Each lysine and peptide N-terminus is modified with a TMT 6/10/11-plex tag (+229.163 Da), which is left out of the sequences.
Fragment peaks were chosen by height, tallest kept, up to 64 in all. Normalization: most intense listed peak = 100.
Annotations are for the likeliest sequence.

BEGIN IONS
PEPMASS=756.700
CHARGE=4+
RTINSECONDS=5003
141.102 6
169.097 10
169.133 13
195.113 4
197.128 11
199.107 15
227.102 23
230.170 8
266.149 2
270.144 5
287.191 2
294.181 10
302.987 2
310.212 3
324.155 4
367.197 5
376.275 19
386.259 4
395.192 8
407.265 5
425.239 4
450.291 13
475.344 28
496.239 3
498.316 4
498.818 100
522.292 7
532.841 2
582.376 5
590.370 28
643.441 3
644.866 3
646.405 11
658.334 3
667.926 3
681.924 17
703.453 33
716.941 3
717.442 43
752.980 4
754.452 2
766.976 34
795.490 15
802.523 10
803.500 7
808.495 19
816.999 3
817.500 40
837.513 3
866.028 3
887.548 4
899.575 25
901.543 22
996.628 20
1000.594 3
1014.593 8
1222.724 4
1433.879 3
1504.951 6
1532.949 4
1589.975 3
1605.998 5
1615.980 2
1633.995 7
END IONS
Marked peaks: 376.28 = y1, 475.34 = y2, 590.37 = y3, 703.45 = y4, 802.52 = y5, 899.58 = y6, 450.29 = y6++, 996.63 = y7, 498.82 = y7++, 1222.72 = y9, 287.19 = b1, 386.26 = b2, 532.84 = b9++, 582.38 = b10++, 646.41 = b11++, 681.92 = b12++, 1433.88 = b13, 717.44 = b13++, 1532.95 = b14, 766.98 = b14++, 1634.00 = b15, 817.50 = b15++, 866.03 = b16++, 901.54 = b17++, 1014.59 = b19++, 1615.98 = b15-H2O, 808.50 = b15-H2O++, 1504.95 = a14, 1606.00 = a15, 141.10 = internal PA-CO, 169.10 = internal PA, 169.13 = internal PV-CO, 195.11 = internal PP, 197.13 = internal PV, 199.11 = internal TP, 227.10 = internal PE, 266.15 = internal PAP, 270.14 = internal TPA, 294.18 = internal PPV, 310.21 = internal PLV, 324.16 = internal PEP, 367.20 = internal TPAP, 395.19 = internal PAPE, 407.27 = internal PPVL, 425.24 = internal PVLD, 522.29 = internal PPVLD, 230.17 = intact tag
Possible peptides: {"GVAGALRPLVQAAVTPAPEPPVLDVK": "99%"}
Modifications: only the fixed ones
Formula: C133[13C]8H237N33[15N]2O37
Monoisotopic mass: 3022.7949 Da
Intensity explained: 91%
Bonds covered: 18 of 25
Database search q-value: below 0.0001
Source protein: Cytochrome b-c1 complex subunit Rieske, mitochondrial (UQCRFS1, F6QGE9)
Protein positions: 21-46
Order not fixed by the main ion series: A3-L9, P18-E19

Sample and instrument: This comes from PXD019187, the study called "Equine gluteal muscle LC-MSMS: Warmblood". Source organism: Equus caballus. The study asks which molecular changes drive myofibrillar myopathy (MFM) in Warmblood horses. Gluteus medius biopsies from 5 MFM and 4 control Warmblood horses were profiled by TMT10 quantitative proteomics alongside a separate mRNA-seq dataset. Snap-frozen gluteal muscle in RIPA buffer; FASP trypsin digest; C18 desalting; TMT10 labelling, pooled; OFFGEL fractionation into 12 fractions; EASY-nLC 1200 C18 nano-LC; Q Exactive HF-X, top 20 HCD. Conditions of this sample: strain: Warmblood; material: gluteus medius muscle; mixed groups: myofibrillar myopathy and control horses in one TMT10 set; extract: RIPA buffer protein extract, tryptic peptides. The protein sample was treated with trypsin for digestion.